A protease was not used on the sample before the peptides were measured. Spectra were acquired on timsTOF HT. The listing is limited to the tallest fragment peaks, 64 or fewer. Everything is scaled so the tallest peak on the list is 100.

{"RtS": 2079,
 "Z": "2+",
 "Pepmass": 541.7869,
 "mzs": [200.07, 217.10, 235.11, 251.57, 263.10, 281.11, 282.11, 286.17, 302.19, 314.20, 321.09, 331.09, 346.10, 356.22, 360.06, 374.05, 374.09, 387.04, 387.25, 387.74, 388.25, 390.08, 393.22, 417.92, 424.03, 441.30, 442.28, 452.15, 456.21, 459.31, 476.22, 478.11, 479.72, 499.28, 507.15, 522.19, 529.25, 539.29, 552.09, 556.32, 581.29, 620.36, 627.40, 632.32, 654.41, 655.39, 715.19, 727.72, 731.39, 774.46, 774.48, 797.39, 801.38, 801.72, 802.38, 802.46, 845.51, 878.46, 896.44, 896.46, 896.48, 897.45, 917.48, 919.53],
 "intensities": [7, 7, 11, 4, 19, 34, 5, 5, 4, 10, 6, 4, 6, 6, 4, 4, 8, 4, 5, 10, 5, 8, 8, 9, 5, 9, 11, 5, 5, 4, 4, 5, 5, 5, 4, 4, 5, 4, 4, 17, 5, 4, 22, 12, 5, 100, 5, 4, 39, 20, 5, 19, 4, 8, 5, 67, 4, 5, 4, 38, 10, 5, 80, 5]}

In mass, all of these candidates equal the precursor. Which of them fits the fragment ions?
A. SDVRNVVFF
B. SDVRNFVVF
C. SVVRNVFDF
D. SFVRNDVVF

C.

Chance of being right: 99%
Labelled peaks: {"y2": 281.11, "y6": 797.39, "y7": 896.46, "b4": 442.28, "b5": 556.32, "b6": 655.39, "b7": 802.46, "b8": 917.48, "y2-H2O": 263.10, "y7-H2O": 878.46, "b5-NH3": 539.29, "b7-NH3(2+)": 393.22, "a6": 627.40, "a7": 774.46, "int. NVFD": 476.22}